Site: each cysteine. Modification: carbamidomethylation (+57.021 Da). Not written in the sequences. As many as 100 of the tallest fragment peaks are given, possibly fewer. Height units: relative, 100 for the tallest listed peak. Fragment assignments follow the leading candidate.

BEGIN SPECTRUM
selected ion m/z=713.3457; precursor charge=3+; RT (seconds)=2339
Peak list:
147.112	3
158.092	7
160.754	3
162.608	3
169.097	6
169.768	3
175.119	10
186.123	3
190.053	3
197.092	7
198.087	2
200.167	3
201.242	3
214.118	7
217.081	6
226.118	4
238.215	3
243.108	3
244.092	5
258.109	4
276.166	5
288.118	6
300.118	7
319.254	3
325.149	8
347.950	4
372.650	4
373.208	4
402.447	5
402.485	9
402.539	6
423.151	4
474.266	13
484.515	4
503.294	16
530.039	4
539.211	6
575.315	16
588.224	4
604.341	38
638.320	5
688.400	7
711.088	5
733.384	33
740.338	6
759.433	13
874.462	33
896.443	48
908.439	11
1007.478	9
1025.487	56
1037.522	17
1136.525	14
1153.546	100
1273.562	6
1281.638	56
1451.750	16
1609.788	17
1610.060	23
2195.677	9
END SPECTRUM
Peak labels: y9 1153.546, y10 1281.638, y8 1025.487, y7 896.443, y5 604.341, y6 733.384, y12 1451.750, y4 503.294, y9-17 1136.525, y1 175.119, y8-18 1007.478, b3-17 325.149, b2 214.118, b2-17 197.092, y1-17 158.092, internal TEG 288.118, internal DT 217.081, y2 276.166, internal QD 244.092, internal QE 258.109, internal NQ 243.108, a2 186.123
What it could be:
#1 VNQDTEGIKQEYETNLTR (99%)
Formula: C89H144N26O35; Error: -6.3 ppm; Cleavages seen: 11 of 17; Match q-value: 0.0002; Species: Schistosoma mansoni; Precursor neutral mass: 2137.015 Da

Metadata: Sample species: Schistosoma mansoni. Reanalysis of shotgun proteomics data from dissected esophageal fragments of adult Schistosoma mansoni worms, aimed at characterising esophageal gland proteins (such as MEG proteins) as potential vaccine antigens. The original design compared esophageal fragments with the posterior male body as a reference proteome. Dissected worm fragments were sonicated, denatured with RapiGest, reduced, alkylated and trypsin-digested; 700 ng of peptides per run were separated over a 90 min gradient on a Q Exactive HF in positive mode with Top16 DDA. Experimental condition: material: esophageal fragment of adult worm; time: adult, 45 days after mouse infection. For digestion, trypsin was used. The peptides were measured on Q Exactive HF.